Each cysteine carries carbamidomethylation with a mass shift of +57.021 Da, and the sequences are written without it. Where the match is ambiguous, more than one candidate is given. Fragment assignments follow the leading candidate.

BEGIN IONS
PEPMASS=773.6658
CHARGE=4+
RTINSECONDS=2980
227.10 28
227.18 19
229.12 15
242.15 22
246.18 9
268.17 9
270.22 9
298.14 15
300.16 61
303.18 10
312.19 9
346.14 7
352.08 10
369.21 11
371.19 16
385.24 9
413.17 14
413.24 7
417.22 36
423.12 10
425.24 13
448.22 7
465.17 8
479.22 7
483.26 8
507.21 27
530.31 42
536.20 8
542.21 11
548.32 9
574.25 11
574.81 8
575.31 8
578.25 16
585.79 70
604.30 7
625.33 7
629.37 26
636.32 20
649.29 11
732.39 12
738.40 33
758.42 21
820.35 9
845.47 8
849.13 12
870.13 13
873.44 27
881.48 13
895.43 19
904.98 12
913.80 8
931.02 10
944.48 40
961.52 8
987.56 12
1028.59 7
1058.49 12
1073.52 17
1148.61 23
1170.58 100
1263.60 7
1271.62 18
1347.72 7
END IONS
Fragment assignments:
ion	m/z
b3+	300.16
y23+++	870.13
y16++	904.98
y2+	246.18
a4+	385.24
y17++	961.52
y12+	1347.72
b4+	413.24
Leading candidate: LADLAPTM[Oxidation]LDILGFEKPKEM[Oxidation]TGESLIVK
How sure: fairly confident, 90%
Alternatives: n/a
Elemental formula: C138H231N31O44S2 | Backbone bonds with an ion: 7 of 27 | Observed mass: 3090.634 Da | Order taken from the database: L1-D3, P6-I11, G13-K16, P17-I26, V27-K28

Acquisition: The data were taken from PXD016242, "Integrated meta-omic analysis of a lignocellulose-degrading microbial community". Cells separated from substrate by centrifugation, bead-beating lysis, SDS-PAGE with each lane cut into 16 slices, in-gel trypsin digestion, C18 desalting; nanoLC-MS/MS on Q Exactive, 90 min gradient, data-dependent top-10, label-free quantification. Recorded for this sample: organism: SEM1b microbial consortium (Ruminiclostridium thermocellum, Coprothermobacter proteolyticus, Methanothermobacter thermautotrophicus and others); material: cells from culture; medium: spruce cellulose medium; time: 23 h. Proteins were cut into peptides with trypsin. Instrument used: Q Exactive. Fragmentation used: HCD.